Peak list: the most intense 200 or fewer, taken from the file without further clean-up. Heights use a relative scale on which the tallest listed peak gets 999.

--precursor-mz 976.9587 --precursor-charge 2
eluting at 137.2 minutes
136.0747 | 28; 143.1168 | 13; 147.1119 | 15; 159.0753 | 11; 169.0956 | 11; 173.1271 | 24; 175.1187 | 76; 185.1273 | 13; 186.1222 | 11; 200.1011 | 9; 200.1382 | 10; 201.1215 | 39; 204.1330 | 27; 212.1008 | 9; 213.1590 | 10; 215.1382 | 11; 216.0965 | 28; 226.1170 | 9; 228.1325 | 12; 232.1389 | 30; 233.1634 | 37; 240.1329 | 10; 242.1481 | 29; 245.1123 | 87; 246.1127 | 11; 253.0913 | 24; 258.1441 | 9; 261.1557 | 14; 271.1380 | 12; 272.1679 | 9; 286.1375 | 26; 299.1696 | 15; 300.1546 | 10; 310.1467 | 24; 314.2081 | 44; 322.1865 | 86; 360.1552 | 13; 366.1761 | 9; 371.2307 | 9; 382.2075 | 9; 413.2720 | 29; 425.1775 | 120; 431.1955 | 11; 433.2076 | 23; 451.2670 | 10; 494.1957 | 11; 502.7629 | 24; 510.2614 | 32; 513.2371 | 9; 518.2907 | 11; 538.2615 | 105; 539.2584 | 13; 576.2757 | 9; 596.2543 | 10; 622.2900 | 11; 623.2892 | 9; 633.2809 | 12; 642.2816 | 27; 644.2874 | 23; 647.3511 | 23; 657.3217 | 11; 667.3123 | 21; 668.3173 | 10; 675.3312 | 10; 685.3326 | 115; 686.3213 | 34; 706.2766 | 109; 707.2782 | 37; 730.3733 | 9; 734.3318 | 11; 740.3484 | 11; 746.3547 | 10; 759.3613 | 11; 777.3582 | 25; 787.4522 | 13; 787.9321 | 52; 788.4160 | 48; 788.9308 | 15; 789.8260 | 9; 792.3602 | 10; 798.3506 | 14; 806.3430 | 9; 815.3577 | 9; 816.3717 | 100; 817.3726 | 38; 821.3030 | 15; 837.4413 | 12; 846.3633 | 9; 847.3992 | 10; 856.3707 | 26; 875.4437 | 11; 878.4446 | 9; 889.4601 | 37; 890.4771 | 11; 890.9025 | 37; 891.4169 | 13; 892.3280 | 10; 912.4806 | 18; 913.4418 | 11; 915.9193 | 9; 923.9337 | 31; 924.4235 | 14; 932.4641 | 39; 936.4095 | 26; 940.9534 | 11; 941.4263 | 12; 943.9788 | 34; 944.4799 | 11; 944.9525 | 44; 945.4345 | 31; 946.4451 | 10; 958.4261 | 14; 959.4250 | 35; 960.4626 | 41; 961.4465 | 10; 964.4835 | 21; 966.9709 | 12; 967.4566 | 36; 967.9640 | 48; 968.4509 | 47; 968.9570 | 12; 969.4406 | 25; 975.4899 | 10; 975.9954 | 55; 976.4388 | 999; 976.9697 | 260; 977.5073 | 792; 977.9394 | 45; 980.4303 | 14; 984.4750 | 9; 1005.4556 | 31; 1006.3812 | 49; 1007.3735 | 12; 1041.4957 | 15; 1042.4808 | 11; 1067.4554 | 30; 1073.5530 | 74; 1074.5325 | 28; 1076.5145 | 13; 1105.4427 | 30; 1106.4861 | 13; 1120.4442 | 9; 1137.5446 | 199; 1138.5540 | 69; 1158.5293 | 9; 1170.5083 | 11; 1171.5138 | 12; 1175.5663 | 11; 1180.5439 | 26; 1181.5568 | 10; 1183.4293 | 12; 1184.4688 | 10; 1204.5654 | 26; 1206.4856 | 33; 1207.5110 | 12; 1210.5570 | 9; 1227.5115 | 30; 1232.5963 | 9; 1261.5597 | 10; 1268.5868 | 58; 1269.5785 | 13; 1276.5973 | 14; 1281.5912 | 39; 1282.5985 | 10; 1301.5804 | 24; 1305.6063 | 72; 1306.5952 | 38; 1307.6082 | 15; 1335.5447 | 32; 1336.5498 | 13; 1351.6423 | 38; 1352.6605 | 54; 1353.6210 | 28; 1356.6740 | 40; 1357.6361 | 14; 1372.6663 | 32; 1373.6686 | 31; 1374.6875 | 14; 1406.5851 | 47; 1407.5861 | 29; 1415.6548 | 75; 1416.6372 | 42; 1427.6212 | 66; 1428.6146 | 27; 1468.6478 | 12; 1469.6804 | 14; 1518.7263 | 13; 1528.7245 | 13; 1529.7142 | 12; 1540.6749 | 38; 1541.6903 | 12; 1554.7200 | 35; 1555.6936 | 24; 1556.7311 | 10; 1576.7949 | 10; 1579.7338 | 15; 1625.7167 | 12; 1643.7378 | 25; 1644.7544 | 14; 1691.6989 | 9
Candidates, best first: {"ATHDIFMPALSSTM[+15.9949]TEGK": 0.99}
Formula: C83H133N21O29S2; Error: +0.5 ppm; Explained intensity: 21%; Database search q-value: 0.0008; Stretches of unproven order: P8-A9, S11-T13, M14-E16
Peaks accounted for: 147.1119 = y1 | 186.1222 = y2-H2O | 204.1330 = y2 | 310.1467 = b3 | 366.1761 = internal HDI | 425.1775 = b4 | 538.2615 = b5 | 667.3123 = b6-H2O | 668.3173 = b6-H2O iso1 | 685.3326 = b6 | 798.3506 = b7-H2O | 816.3717 = b7 | 817.3726 = b7 iso1 | 856.3707 = y8 | 890.9025 = y16++ | 941.4263 = y17++ | 944.9525 = precursor-CH4SO++ | 967.9640 = precursor-H2O++ | 968.4509 = precursor-NH3++ | 968.9570 = precursor-NH3++ iso1 | 969.4406 = y9 | 984.4750 = b9 | 1073.5530 = y11-CH4SO | 1137.5446 = y11 | 1138.5540 = y11 iso1 | 1268.5868 = y12 | 1372.6663 = b13 | 1373.6686 = b13 iso1 | 1415.6548 = y13 | 1528.7245 = y14 | 1556.7311 = b15-CH4SO | 1643.7378 = y15 | 1644.7544 = y15 iso1

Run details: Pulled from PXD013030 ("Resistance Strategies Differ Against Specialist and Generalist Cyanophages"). Experimental condition: organism: Synechococcus; treatment: cyanophage infection. Proteins were digested with trypsin. Note that the data were acquired on Q Exactive with HCD fragmentation.